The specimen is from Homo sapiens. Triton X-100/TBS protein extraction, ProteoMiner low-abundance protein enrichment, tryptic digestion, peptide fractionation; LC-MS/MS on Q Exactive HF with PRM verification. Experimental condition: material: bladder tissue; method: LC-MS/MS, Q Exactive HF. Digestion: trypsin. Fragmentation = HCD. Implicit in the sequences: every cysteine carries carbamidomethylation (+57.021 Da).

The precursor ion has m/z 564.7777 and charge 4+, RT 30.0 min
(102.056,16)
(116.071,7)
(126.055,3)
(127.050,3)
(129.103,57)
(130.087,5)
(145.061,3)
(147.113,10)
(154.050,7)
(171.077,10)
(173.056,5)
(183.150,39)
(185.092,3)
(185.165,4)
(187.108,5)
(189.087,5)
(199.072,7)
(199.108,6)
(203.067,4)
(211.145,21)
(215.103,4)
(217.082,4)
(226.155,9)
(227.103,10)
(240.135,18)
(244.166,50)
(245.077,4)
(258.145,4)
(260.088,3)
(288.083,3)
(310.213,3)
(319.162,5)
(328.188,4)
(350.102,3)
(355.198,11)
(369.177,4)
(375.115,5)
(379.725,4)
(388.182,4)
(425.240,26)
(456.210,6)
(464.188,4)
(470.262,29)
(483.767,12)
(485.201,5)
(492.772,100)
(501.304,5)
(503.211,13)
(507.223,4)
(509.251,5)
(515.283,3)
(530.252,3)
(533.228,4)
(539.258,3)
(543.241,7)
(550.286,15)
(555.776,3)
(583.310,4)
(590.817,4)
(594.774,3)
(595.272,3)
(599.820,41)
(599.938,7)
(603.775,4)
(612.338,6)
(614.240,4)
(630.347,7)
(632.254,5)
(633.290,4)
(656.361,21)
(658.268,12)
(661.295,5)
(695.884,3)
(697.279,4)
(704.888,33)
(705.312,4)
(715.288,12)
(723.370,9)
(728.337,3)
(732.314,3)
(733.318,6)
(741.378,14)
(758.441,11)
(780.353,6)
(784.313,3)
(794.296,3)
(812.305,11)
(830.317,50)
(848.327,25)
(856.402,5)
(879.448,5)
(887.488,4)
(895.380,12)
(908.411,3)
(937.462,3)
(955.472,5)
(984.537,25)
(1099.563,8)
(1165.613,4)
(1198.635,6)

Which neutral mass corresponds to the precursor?
2255.082 Da, where the mass equals 4 times (m/z − 1.00728).

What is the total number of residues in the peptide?
It has 20 residues.

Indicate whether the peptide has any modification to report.
Negative.

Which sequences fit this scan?
ESEKSDGDPIVDPEKEKEPK (confidence 99%)

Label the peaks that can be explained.
102.056 a1, 129.103 y1-H2O, 130.087 y1-NH3, 145.061 int DG-CO, 147.113 y1, 173.056 int DG, 183.150 int PI-CO, 187.108 y3++, 189.087 a2, 199.072 b2-H2O, 199.108 int PE-CO, 203.067 int SD, 211.145 int PI, 215.103 int VD, 217.082 b2, 226.155 y2-H2O, 227.103 int PE, 240.135 int EK-H2O, 244.166 y2, 258.145 int EK, 260.088 int SDG, 288.083 int DGD, 310.213 int PIV, 328.188 int IVD, 355.198 y3-H2O, 375.115 int SDGD, 379.725 y6++, 388.182 int KSDG, 425.240 int DPIV, 456.210 b4-H2O, 464.188 b9-H2O++, 470.262 y12+++, 483.767 y8-H2O++, 492.772 y8++, 501.304 y4, 515.283 int EKEK, 543.241 b5-H2O, 550.286 y9++, 590.817 y10-H2O++, 599.820 y10++, 612.338 y5-H2O, 630.347 y5, 656.361 y11++, 658.268 b6-H2O, 695.884 y12-H2O++, 704.888 y12++, 715.288 b7-H2O, 741.378 int PEKEKE, 758.441 y6, 830.317 b8-H2O, 848.327 b8, 887.488 y7, 984.537 y8, 1099.563 y9, 1198.635 y10

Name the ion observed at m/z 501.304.
Ion y4 is the peak at m/z 501.304: the last 4 residues (KEPK), charge 1+.

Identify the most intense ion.
m/z 492.772 is identified as y8++, representing the last 8 residues (PEKEKEPK), charge 2+.